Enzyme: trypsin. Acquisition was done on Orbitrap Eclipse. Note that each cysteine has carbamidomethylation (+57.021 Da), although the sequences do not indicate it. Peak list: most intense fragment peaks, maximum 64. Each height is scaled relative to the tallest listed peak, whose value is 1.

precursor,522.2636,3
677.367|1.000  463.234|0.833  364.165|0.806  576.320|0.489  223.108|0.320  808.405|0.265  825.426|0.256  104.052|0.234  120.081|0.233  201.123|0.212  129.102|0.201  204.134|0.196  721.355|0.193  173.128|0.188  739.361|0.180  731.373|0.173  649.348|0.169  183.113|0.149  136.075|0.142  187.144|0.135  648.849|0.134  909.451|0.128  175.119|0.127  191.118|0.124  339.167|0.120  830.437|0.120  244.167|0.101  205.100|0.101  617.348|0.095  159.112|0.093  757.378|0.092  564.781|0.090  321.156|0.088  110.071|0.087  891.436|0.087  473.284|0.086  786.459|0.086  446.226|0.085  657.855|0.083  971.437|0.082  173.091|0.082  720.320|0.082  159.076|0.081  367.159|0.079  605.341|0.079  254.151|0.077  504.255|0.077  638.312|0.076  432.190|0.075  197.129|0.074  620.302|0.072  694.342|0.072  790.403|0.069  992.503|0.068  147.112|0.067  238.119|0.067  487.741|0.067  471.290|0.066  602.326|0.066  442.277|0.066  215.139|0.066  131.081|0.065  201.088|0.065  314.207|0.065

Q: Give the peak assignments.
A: y1 +K at 147.112, y2 +G at 204.134, y3 +C at 364.165, y4 +V at 463.234, y5 +L at 576.320, y6 +T at 677.367, y7 +M at 808.405, y8 +T at 909.451, b2 +LS at 201.123, b8 at 757.378, y1-H2O at 129.102, y7-H2O at 790.403, y8-H2O at 891.436, y8-H2O++ at 446.226, y9-H2O at 992.503, b2-H2O at 183.113, b3-H2O at 254.151, b7-H2O at 638.312, b8-H2O at 739.361, a2 at 173.128, a3 at 244.167, int(SA-CO) at 131.081, int(SA) at 159.076, int(AE-CO) at 173.091, int(TL-CO) at 187.144, int(TL-H2O) at 197.129, int(AE) at 201.088, int(TL) at 215.139, int(TLV) at 314.207, imm. M at 104.052

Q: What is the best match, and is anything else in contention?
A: LSAEGPTTMTLVCGK [99%]

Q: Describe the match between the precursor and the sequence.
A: Error +3.4 ppm vs. calculated m/z 522.2618.

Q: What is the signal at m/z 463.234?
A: At m/z 463.234: y4, corresponding to the last 4 residues (VCGK), charge 1+.

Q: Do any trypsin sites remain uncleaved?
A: No missed cleavages.